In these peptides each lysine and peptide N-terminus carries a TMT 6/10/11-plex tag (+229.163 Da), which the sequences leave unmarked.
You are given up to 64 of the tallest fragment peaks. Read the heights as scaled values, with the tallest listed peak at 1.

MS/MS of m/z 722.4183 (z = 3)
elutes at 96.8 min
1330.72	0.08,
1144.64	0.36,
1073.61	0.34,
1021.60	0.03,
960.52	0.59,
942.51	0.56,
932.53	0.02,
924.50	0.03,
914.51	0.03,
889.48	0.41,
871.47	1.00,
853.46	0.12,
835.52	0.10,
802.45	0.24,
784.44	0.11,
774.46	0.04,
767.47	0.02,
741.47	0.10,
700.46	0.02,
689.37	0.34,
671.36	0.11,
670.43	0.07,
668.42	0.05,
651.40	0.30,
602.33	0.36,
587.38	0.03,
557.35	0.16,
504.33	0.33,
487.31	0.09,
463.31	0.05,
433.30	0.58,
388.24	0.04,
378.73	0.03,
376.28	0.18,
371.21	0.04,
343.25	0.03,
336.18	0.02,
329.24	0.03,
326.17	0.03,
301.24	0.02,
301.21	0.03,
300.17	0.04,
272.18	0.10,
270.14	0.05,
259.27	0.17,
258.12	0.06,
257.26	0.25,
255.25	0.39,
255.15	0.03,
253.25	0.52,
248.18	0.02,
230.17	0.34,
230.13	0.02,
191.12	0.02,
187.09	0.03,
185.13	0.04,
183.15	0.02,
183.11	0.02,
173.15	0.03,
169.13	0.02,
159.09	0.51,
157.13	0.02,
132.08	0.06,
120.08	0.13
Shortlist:
  ASVDSLSALAWIAFAGK, probability 99%
Modifications: only the fixed ones
Formula: C95[13C]8H163N21[15N]2O27
Precursor error: +1.5 ppm
Explained intensity: 75%
Bonds covered: 15 of 16
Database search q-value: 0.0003
Observed mass: 2164.233 Da
Marked peaks:
120.08,imm. F
157.13,internal-AL-CO
159.09,imm. W
185.13,internal-AL
230.13,internal-AW-CO
230.17,tag ion
258.12,internal-AW
272.18,internal-WI-CO
300.17,internal-WI
301.21,b1
371.21,internal-LAW
376.28,y1
388.24,b2
433.30,y2
487.31,b3
504.33,y3
602.33,b4
651.40,y4
671.36,b5-H2O
689.37,b5
774.46,a6
784.44,b6-H2O
802.45,b6
835.52,y6
871.47,b7-H2O
889.48,b7
924.50,y16-NH3²⁺
932.53,a8
942.51,b8-H2O
960.52,b8
1021.60,y7
1073.61,b9
1144.64,b10
1330.72,b11

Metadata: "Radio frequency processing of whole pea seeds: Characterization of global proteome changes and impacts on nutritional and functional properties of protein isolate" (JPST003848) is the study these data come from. Organism of origin: Lathyrus oleraceus subsp. oleraceus. The enzyme used for digestion was trypsin. Instrument used: Q Exactive.